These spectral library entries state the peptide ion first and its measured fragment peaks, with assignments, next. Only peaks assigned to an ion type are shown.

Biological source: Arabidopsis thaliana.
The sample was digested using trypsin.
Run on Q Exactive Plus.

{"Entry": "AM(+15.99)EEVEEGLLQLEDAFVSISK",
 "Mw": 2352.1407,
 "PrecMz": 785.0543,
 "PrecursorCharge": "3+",
 "ms2": [[101.0708, 285, "imm. Q"], [102.0550, 179, "imm. E"], [104.0525, 70, "imm. M"], [120.0800, 1000, "imm. F"], [129.1022, 326, "y1-H2O"], [130.0859, 156, "y1-NH3"], [147.1119, 281, "y1"], [216.1334, 59, "y2-H2O"], [219.0777, 136, "b2"], [234.1432, 345, "y2"], [347.2285, 55, "y3"], [348.1201, 57, "b3"], [358.1591, 78, "int. EEV"], [434.2555, 466, "y4"], [477.1595, 144, "b4"], [533.3267, 164, "y5"], [576.2357, 140, "b5"], [680.4086, 211, "y6"], [705.2795, 132, "b6"], [751.4367, 129, "y7"], [866.4614, 295, "y8"], [891.3311, 235, "b8"], [995.4883, 420, "y9"], [1004.4260, 326, "b9"], [1108.5765, 274, "y10"], [1218.6161, 58, "y11-H2O"], [1219.6255, 125, "y11-NH3"], [1236.6495, 163, "y11"]]}
Certainty: very high, 99%

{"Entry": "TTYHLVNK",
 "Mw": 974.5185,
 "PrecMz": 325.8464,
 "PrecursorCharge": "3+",
 "ms2": [[110.0711, 850, "imm. H"], [129.1027, 1000, "y1-H2O"], [130.0865, 987, "y1-NH3"], [136.0757, 458, "imm. Y"], [147.1122, 434, "y1"], [175.1057, 211, "a2"], [185.0905, 19, "b2-H2O"], [185.1646, 90, "int. LV-CO"], [203.1010, 97, "b2"], [213.1602, 41, "int. LV"], [214.1169, 32, "int. VN"], [223.1547, 126, "int. HL-CO"], [237.1223, 910, "int. TY-CO"], [243.1434, 26, "y2-H2O"], [244.1290, 144, "y2-NH3"], [247.1077, 27, "int. TY-H2O"], [251.1508, 418, "int. HL"], [261.1547, 605, "y2"], [265.1182, 41, "int. TY"], [273.1328, 110, "int. YH-CO"], [301.1292, 441, "int. YH"], [305.6853, 275, "y5^2"], [342.2152, 24, "y3-H2O"], [343.1961, 22, "y3-NH3"], [360.2256, 359, "y3"], [384.1676, 126, "int. TYH-H2O"], [387.2203, 117, "y6^2"], [402.1753, 311, "int. TYH"], [414.2119, 201, "int. YHL"], [437.7362, 71, "y7^2"], [464.2595, 129, "int. HLVN"], [473.3099, 438, "y4"], [515.2601, 124, "int. TYHL"], [593.3388, 40, "y5-NH3"], [610.3696, 380, "y5"], [773.4233, 23, "y6"]]}
Certainty: very high, 99%

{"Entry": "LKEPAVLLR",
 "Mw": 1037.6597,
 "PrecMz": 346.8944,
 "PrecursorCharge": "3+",
 "ms2": [[158.0932, 130, "y1-NH3"], [175.1193, 642, "y1"], [242.1861, 134, "b2"], [268.1661, 28, "int. PAV"], [271.1776, 116, "y2-NH3"], [288.2012, 599, "y2"], [298.1420, 18, "int. EPA"], [353.2165, 40, "b3-H2O"], [371.2250, 122, "b3"], [384.2601, 61, "y3-NH3"], [401.2886, 1000, "y3"], [426.2314, 92, "int. KEPA"], [468.2777, 51, "b4"], [500.3580, 355, "y4"], [521.3038, 42, "b5-H2O"], [539.3123, 200, "b5"], [571.3876, 44, "y5"], [638.3906, 53, "b6"], [668.4521, 52, "y6"]]}
Certainty: very high, 99%

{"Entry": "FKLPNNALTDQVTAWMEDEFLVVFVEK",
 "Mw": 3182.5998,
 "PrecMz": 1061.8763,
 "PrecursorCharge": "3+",
 "ms2": [[101.0705, 54, "imm. Q"], [120.0798, 466, "imm. F"], [129.1009, 894, "y1-H2O"], [147.1115, 208, "y1"], [159.0913, 1000, "imm. W"], [173.0900, 51, "int. TA"], [185.1280, 60, "int. AL"], [185.1638, 73, "int. LV-CO"], [201.1215, 84, "int. VT"], [212.1005, 116, "int. PN"], [213.1593, 55, "int. LV"], [215.1392, 65, "int. LT"], [228.1339, 64, "int. QV"], [244.0911, 102, "int. DQ"], [247.1436, 52, "int. VF"], [258.1412, 191, "y2-H2O"], [261.0893, 76, "int. ME"], [276.1670, 300, "b2"], [326.1448, 87, "int. PNN"], [345.1389, 99, "int. TDQ"], [360.2255, 50, "int. FLV"], [375.2180, 311, "y3"], [389.2505, 109, "b3"], [397.1790, 74, "int. PNNA"], [505.2223, 67, "int. DEFL"], [522.2862, 793, "y4"], [621.3569, 591, "y5"], [720.4264, 383, "y6"], [748.3978, 65, "b14-H2O^2"], [785.4328, 110, "b7"], [833.5110, 119, "y7"], [850.4510, 68, "b15^2"], [898.5065, 66, "b8"], [980.5800, 277, "y8"], [981.5711, 99, "b9-H2O"], [1109.6185, 230, "y9"], [1224.6509, 309, "y10"], [1225.6271, 117, "b11-NH3"], [1341.6979, 230, "b12"], [1353.6696, 378, "y11"], [1442.7776, 91, "b13"], [1484.7024, 344, "y12"]]}
Certainty: very high, 99%

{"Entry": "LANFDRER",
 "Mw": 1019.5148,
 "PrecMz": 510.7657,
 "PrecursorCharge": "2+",
 "ms2": [[102.0554, 75, "imm. E"], [112.0866, 172, "imm. R-NH3"], [120.0804, 113, "imm. F"], [157.1083, 46, "y1-H2O"], [157.1326, 781, "a2"], [158.0917, 74, "y1-NH3"], [175.1194, 1000, "y1"], [185.1286, 581, "b2"], [186.0886, 95, "int. AN"], [234.1239, 98, "int. NF-CO"], [262.1178, 70, "int. NF"], [286.1523, 89, "y2-H2O"], [299.1695, 227, "b3"], [304.1591, 199, "y2"], [361.6840, 29, "y5^2"], [377.1435, 58, "int. NFD"], [410.1883, 58, "y6-NH3^2"], [418.7041, 140, "y6^2"], [442.2534, 21, "y3-H2O"], [443.2338, 118, "y3-NH3"], [446.2414, 25, "b4"], [454.2248, 240, "y7^2"], [460.2636, 419, "y3"], [501.7628, 75, "prec-H2O^2"], [502.2545, 212, "prec-NH3^2"], [558.2619, 237, "y4-NH3"], [561.2614, 97, "b5"], [575.2944, 48, "y4"], [705.3352, 257, "y5-NH3"], [717.3763, 109, "b6"], [819.3820, 606, "y6-NH3"], [836.4070, 103, "y6"], [846.4007, 259, "b7"], [889.4333, 30, "y7-H2O"], [890.4186, 441, "y7-NH3"]]}
Certainty: very high, 99%